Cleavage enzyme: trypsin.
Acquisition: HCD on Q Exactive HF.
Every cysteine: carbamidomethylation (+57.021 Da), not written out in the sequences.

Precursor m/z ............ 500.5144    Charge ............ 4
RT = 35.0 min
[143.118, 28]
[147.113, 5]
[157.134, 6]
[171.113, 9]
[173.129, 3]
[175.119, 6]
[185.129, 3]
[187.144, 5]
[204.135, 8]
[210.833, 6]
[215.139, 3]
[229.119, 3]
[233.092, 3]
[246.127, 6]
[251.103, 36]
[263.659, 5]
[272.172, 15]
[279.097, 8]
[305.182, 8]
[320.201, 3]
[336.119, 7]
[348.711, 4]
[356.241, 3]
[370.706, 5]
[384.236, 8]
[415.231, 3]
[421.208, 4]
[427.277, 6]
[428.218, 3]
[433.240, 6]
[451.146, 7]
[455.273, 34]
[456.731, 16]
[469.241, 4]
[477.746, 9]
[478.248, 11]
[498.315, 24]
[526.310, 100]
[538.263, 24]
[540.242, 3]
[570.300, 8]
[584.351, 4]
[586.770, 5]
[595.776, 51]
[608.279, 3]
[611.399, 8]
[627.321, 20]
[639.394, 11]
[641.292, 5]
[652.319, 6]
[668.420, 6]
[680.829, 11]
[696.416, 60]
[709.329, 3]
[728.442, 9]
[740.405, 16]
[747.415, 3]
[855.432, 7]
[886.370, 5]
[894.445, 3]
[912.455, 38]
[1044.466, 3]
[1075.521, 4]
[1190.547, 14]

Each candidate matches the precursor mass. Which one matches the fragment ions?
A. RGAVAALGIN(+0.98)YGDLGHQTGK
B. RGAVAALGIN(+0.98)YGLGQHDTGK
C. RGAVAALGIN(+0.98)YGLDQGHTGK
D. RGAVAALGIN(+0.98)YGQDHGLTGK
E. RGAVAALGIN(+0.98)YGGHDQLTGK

Answer: A
b and y ion matches: 26 for A, 21 for B, 22 for C, 21 for D and 21 for E.

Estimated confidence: firm
Explained peaks:
143.118,int AV-CO
147.113,y1
157.134,int AL-CO
171.113,int AV
185.129,int AL
204.135,y2
229.119,int IN(+0.98)
251.103,int N(+0.98)Y-CO
263.659,b6 2+
279.097,int N(+0.98)Y
305.182,y3
320.201,b7 2+
336.119,int N(+0.98)YG
348.711,b8 2+
356.241,a4
370.706,y7 2+
384.236,b4
415.231,y4-H2O
427.277,a5
428.218,y8 2+
433.240,y4
451.146,int N(+0.98)YGD
455.273,b5
456.731,y9 2+
498.315,a6
526.310,b6
538.263,y10 2+
570.300,y5
586.770,y11-H2O 2+
595.776,y11 2+
611.399,a7
627.321,y6
639.394,b7
652.319,y12 2+
668.420,a8
680.829,y13 2+
696.416,b8
740.405,y7
855.432,y8
894.445,y9-H2O
912.455,y9
1075.521,y10
1190.547,y11